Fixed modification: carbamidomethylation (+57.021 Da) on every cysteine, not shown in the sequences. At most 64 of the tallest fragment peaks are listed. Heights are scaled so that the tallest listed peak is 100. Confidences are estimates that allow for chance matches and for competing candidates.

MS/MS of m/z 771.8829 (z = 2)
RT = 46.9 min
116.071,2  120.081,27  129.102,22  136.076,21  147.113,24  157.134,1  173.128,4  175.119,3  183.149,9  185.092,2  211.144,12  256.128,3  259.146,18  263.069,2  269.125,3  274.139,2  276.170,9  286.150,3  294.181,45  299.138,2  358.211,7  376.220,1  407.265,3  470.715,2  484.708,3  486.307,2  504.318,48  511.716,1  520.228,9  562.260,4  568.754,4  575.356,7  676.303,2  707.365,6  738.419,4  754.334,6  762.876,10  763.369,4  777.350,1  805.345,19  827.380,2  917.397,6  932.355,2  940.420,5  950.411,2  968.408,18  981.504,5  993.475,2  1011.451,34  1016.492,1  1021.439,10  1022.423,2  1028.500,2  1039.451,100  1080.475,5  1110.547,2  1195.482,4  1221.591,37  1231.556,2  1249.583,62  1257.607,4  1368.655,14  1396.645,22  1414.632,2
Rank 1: ERFENEYAPLFK - secure
Modified residues: none
Formula: C72H103N17O21
Calculated monoisotopic mass: 1541.7514 Da
Matched intensity: 89%
Cleavages seen: 11 of 11
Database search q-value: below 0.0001
Protein: NADP-dependent oxidoreductase domain-containing protein (SMACR_00541, A0A8S8ZX50)
Species: Sordaria macrospora
Neutral mass: 1541.751 Da
Ions assigned: imm F 120.081, y1-H2O 129.102, imm Y 136.076, y1 147.113, int(PL-CO) 183.149, int(PL) 211.144, b2-NH3 269.125, y2-H2O 276.170, b2 286.150, y2 294.181, int(PLF) 358.211, y3 407.265, b7++ 484.708, y4-H2O 486.307, y4 504.318, b8-NH3++ 511.716, b8++ 520.228, b4 562.260, b9++ 568.754, y5 575.356, b5 676.303, y11++ 707.365, y6 738.419, precursor-H2O++ 762.876, precursor-NH3++ 763.369, a6 777.350, b6 805.345, a7 940.420, b7 968.408, y8 981.504, a8 1011.451, b8-H2O 1021.439, b8-NH3 1022.423, b8 1039.451, y9 1110.547, a10 1221.591, b10 1249.583, y10 1257.607, a11 1368.655, b11 1396.645

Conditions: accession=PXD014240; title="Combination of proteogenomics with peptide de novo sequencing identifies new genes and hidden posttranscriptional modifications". The specimen is from Sordaria macrospora. Conditions of this sample: strain: R19027 (wild type); genotype: wild type; genome: PRJNA391581; material: mycelium; time: 7 days; medium: BMM liquid medium; method: trypsin digestion, pH 8. Digestion of the proteins employed trypsin.